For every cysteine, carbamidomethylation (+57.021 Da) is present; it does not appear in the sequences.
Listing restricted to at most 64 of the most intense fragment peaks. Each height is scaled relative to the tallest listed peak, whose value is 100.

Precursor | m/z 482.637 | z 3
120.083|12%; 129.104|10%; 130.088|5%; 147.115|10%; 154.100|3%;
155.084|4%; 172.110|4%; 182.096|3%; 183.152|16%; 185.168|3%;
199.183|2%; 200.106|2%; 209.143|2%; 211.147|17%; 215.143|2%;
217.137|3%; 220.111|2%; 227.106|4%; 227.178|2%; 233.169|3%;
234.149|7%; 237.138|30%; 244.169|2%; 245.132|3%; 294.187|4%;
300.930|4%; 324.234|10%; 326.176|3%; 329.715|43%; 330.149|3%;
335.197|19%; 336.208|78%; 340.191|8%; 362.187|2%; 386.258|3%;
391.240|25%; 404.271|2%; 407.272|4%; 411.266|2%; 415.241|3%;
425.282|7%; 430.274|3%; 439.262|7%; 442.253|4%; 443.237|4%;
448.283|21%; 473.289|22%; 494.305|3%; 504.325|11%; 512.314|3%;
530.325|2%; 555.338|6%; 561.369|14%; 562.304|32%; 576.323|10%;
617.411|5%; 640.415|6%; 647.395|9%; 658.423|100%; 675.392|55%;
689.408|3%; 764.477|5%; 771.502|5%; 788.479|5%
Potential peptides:
#1 VHVPEILPLLTSK, probability 99%
Formula: C68H116N16O18 | Monoisotopic mass: 1444.8654 Da | Explained intensity: 76% | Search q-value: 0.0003 | From protein: Ribosomal RNA small subunit methyltransferase E (rsmE, A0A1D2LUY4) | Residues: 143-155 | Organism: Brochothrix thermosphacta | Stretches of unproven order: V1-H2
Peak assignments:
120.083|12% [n/a]; 129.104|10% [y1-H2O+]; 130.088|5% [y1-NH3+]; 147.115|10% [y1+]; 154.100|3% [n/a];
155.084|4% [n/a]; 172.110|4% [n/a]; 182.096|3% [n/a]; 183.152|16% [internal LP-CO]; 185.168|3% [n/a];
199.183|2% [internal IL-CO]; 200.106|2% [n/a]; 209.143|2% [a2+]; 211.147|17% [internal LP]; 215.143|2% [internal LT];
217.137|3% [b4++]; 220.111|2% [n/a]; 227.106|4% [internal PE]; 227.178|2% [internal IL]; 233.169|3% [n/a];
234.149|7% [y2+]; 237.138|30% [b2+]; 244.169|2% [n/a]; 245.132|3% [n/a]; 294.187|4% [n/a];
300.930|4% [n/a]; 324.234|10% [internal ILP]; 326.176|3% [internal VPE]; 329.715|43% [y6++]; 330.149|3% [n/a];
335.197|19% [y3+]; 336.208|78% [b3+]; 340.191|8% [internal PEI]; 362.187|2% [n/a]; 386.258|3% [y7++];
391.240|25% [n/a]; 404.271|2% [n/a]; 407.272|4% [n/a]; 411.266|2% [n/a]; 415.241|3% [n/a];
425.282|7% [internal PLLT]; 430.274|3% [y4-H2O+]; 439.262|7% [internal VPEI]; 442.253|4% [n/a]; 443.237|4% [n/a];
448.283|21% [y4+]; 473.289|22% [n/a]; 494.305|3% [n/a]; 504.325|11% [n/a]; 512.314|3% [internal PLLTS];
530.325|2% [n/a]; 555.338|6% [n/a]; 561.369|14% [y5+]; 562.304|32% [b5+]; 576.323|10% [n/a];
617.411|5% [n/a]; 640.415|6% [y6-H2O+]; 647.395|9% [a6+]; 658.423|100% [y6+]; 675.392|55% [b6+];
689.408|3% [n/a]; 764.477|5% [n/a]; 771.502|5% [y7+]; 788.479|5% [b7+]
Probable second peptide in the scan: QAFLLPFK, 2+, precursor 482.29. Ions: 200.106 (b2+) | 294.187 (y2+) | 391.240 (y3+) | 504.325 (y4+) | 617.411 (y5+) | 764.477 (y6+)

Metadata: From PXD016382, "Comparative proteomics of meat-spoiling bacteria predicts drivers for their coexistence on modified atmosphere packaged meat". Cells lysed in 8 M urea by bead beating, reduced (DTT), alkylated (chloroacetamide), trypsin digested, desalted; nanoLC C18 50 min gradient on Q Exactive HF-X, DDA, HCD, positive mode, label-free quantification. Recorded for this sample: material: bacterial cells; medium: meat simulation medium; time: exponential growth phase. The proteins underwent trypsin digestion. Data were collected with HCD fragmentation on Q Exactive HF-X.